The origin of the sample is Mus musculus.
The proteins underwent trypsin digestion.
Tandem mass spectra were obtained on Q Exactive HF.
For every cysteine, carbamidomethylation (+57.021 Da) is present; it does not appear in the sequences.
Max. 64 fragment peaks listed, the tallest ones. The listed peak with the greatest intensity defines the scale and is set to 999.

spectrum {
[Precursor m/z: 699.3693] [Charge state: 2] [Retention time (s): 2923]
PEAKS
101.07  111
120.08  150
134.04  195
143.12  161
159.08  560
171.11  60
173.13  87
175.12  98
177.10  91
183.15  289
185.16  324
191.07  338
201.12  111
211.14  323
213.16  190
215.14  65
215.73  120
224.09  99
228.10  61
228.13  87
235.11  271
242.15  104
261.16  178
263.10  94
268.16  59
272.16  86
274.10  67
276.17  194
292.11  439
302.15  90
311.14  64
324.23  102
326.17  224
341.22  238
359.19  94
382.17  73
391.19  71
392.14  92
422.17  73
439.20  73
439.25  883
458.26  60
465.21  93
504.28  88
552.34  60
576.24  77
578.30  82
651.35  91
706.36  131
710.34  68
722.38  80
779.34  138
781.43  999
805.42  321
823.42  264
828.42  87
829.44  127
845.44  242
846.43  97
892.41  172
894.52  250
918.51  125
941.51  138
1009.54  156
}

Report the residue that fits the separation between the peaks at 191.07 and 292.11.
The observed gap, 101.04, agrees with the residue mass of threonine (T), 101.05.

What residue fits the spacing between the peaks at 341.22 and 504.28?
The gap comes to 163.06. The residue that fits is tyrosine (Y), residue mass 163.06.

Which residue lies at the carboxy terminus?
Aspartate, i.e. D.

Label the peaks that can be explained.
Imm-Q 101.07, Imm-F 120.08, y1 134.04, a2 185.16, y2 191.07, b2 213.16, AVT internal 272.16, y3-18 274.10, y3 292.11, b3 341.22, YFA internal 382.17, QYF internal 439.20, b4 504.28, b5 651.35, b6 722.38, b7-18 805.42, b7 823.42, b8-18 918.51

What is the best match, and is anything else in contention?
  VIQYFATIAVTGD (confidence 99%)

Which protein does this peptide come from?
Myosin-2 (Myh2, G3UW82), residues 192 to 204; it is shared, with other genes numbering 3.

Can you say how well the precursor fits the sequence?
The error is +0.2 ppm, given a calculated m/z of 699.3692.